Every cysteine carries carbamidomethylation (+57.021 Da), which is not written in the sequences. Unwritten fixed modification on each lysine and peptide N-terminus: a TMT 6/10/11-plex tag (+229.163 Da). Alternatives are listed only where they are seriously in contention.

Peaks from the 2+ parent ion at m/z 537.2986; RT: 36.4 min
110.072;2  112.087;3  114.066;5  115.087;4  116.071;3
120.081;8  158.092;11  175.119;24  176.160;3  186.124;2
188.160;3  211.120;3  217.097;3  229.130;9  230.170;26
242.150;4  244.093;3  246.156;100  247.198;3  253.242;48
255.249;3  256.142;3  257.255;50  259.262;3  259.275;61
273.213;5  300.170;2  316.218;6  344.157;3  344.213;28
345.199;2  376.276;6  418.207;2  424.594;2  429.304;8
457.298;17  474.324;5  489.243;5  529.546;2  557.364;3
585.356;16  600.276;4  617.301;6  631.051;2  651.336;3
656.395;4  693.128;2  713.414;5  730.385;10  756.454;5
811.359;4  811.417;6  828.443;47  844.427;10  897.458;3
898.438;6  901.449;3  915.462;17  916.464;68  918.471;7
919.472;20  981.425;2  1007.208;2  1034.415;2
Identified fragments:
* 112.09 = Imm-R-NH3
* 158.09 = y1-NH3
* 175.12 = y1
* 229.13 = y2-NH3
* 230.17 = tag ion
* 242.15 = int. IQ
* 244.09 = int. AGD
* 246.16 = y2
* 316.22 = a1
* 344.16 = y3-NH3
* 344.21 = b1
* 418.21 = y4
* 429.30 = a2
* 457.30 = b2
* 489.24 = y5
* 557.36 = a3
* 585.36 = b3
* 600.28 = y6-NH3
* 617.30 = y6
* 656.40 = b4
* 713.41 = b5
* 730.39 = y7
* 811.42 = b6-NH3
* 828.44 = b6
First choice: NIQAGDAR
Estimated confidence: firm, 99%
Elemental formula: C41[13C]4H77N14[15N]O15 | Mass error: -0.2 ppm | Share of listed intensity explained: 48% | Backbone bonds with an ion: 7 of 7 | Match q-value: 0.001 | Source protein: Golgi apparatus protein 1 (MGAL_10B091160, A0A8B6HJY5) | Protein positions: 519-526 | Taxon: Mytilus galloprovincialis | Measured neutral mass: 1072.583 Da

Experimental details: Taxonomy: Mytilus galloprovincialis. Recorded for this sample: run type: fraction series; material: gills; mixed conditions: control, solvent control (acetone) and TDCPP 10 µg/L at 7 and 28 days; extract: high pH reversed-phase peptide fraction; fraction: fraction 2. The protease used was trypsin. Instrument used: LTQ Orbitrap Elite.